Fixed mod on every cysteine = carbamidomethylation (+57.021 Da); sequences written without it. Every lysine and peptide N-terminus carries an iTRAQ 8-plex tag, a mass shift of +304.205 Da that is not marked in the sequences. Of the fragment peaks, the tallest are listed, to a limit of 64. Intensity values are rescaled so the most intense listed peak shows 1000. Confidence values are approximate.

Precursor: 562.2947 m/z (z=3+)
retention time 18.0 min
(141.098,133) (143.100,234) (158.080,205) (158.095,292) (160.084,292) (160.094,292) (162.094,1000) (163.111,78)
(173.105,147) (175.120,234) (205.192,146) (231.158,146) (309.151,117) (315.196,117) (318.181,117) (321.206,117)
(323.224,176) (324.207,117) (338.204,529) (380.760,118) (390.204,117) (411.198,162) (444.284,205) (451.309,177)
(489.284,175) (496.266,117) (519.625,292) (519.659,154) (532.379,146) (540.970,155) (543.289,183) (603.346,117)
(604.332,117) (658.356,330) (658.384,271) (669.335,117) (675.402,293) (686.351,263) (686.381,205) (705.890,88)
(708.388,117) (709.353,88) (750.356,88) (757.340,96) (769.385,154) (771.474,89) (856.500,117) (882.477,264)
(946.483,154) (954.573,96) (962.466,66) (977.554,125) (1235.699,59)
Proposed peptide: RVDLM[Oxidation]M[Oxidation]NVNTR
Match confidence: 98%
Molecular formula: C61[13C]7H121N22[15N]O22S2 | Error: -4.8 ppm | Bonds covered: 5 of 10 | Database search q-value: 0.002 | Protein: Hydroxysteroid dehydrogenase-like protein 2 (HSDL2, A0ABI7WWQ2) | Protein's organism: Felis catus | Measured neutral mass: 1683.862 Da | Residues whose order the peaks leave open: V2-D3, L4-M5, M6-V8, N9-T10
Fragment annotation:
  175.12 y1
  390.20 y3
  750.36 y6
  231.16 b1++
  675.40 b3
  338.20 b3++
  686.35 y6-CH4SO
  658.38 b3-NH3
  532.38 a2

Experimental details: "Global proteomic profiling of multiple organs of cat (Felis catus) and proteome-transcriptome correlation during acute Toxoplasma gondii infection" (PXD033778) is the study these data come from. Taxonomy: Felis catus. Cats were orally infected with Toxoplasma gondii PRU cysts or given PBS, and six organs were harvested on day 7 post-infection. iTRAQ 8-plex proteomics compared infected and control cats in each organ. Experimental condition: time: 7 days post-infection. The peptides come from proteins digested with trypsin. Acquisition instrument: TripleTOF 5600.